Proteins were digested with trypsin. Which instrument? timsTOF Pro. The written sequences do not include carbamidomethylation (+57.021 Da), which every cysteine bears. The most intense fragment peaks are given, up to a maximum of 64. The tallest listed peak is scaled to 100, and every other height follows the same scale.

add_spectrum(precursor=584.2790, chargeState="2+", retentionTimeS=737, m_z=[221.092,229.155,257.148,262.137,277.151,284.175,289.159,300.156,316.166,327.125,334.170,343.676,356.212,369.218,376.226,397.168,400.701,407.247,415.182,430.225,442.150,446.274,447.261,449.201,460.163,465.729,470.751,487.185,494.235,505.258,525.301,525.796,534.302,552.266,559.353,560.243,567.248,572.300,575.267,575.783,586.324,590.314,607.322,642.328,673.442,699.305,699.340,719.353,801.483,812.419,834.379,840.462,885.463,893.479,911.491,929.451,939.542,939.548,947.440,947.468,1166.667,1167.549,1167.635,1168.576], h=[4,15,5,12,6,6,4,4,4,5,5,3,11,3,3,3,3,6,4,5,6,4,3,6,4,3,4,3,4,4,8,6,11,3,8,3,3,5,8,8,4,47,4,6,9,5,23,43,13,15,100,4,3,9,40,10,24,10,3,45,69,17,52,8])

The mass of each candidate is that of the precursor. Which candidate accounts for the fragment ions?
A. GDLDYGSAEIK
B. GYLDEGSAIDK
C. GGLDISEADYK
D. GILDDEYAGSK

GYLDEGSAIDK, candidate B. Per candidate, the matched b and y ions number 0 for A, 8 for B, 0 for C and 0 for D.

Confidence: confident, 99%
Assigned peaks:
y(8): 834.379
y(6): 590.314
y(9): 947.468
y(7): 719.353
precursor: 1167.549
y(2): 262.137
y(9)-18: 929.451
precursor-18^2: 575.267
b(4): 449.201
b(3): 334.170
y(6)-18: 572.300
b(3)-18: 316.166
internal LDEG: 415.182
b(2): 221.092
internal AID: 300.156
y(9)-17^2: 465.729
b(5)-18: 560.243